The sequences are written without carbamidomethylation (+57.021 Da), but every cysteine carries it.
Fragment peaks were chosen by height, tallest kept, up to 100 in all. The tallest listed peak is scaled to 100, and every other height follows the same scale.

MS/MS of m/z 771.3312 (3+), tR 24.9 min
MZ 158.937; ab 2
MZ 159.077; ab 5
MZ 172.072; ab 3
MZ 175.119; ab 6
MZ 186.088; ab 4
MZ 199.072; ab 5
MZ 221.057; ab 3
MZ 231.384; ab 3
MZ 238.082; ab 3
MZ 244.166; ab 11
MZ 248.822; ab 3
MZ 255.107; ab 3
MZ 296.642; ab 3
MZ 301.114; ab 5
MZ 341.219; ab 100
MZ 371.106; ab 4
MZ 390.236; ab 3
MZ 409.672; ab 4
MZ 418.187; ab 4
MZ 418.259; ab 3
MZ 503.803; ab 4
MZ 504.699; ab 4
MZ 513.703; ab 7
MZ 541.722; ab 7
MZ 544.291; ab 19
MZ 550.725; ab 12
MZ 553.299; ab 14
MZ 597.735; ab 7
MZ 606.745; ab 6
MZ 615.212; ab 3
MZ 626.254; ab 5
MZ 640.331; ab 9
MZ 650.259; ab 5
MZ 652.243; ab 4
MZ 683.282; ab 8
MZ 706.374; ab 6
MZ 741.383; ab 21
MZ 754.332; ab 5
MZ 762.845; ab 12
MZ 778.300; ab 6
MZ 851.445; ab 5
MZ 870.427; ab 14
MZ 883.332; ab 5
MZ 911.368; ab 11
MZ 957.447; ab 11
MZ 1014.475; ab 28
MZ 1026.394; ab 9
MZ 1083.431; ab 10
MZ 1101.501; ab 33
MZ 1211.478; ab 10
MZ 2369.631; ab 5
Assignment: TGSEHNGPMDGQSGSETSPDPPK
ID confidence: very high, 99%
Mods: none
Formula: C92H142N28O40S
Calculated mass: 2310.9659 Da
Intensity explained: 66%
Bond coverage: 14 of 22
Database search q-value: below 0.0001
From protein: Heat shock 70 kDa protein 4L (Hspa4l, P48722)
Position in protein: 802-824
Protein's organism: Mus musculus
Measured neutral mass: 2310.972 Da
Order taken from the database: T1-G2, S3-N6, P8-M9, G11-Q12, P19-D20, P22-K23
Peak assignments:
159.077: b2
172.072: internal NG
186.088: internal GQ
244.166: y2
301.114: internal DGQ
341.219: y3
504.699: b10-H2O 2+
513.703: b10 2+
553.299: y5
597.735: b12-NH3 2+
626.254: b6
640.331: y6
683.282: b7
741.383: y7
870.427: y8
911.368: b9
957.447: y9
1014.475: y10
1026.394: b10
1101.501: y11
1211.478: b12

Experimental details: The biological source of the sample is Mus musculus. Sample details: material: brain tryptic digest; dose: 100 ng peptide injected. Digestion protease: trypsin. MS/MS on Q Exactive, fragmentation by HCD.